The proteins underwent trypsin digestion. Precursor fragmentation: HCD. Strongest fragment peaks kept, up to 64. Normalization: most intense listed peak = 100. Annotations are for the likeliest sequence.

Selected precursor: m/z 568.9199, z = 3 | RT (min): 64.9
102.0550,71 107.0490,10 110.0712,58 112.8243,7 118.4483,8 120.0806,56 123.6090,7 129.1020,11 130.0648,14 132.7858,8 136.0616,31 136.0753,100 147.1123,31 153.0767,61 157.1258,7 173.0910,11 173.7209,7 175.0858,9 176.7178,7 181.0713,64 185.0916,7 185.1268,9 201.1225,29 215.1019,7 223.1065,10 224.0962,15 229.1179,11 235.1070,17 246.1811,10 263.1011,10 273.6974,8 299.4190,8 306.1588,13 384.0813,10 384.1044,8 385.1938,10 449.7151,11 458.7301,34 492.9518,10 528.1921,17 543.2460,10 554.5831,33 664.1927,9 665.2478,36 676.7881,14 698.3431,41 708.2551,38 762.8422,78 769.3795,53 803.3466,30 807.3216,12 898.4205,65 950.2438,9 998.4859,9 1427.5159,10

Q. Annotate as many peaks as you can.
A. 147.1123 y1, 246.1811 y2, 698.3431 y6, 769.3795 y7, 385.1938 y7²⁺, 898.4205 y8, 449.7151 y8²⁺, 762.8422 y14²⁺, 181.0713 b1, 708.2551 b6, 807.3216 b7, 129.1020 y1-H2O, 153.0767 a1, 201.1225 int(VE-CO), 229.1179 int(VE), 528.1921 int(PDEDA), 102.0550 imm. E, 110.0712 imm. H

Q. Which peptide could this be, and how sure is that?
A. (carb)-HPDEDAVEAEGHEVK, probability 0.99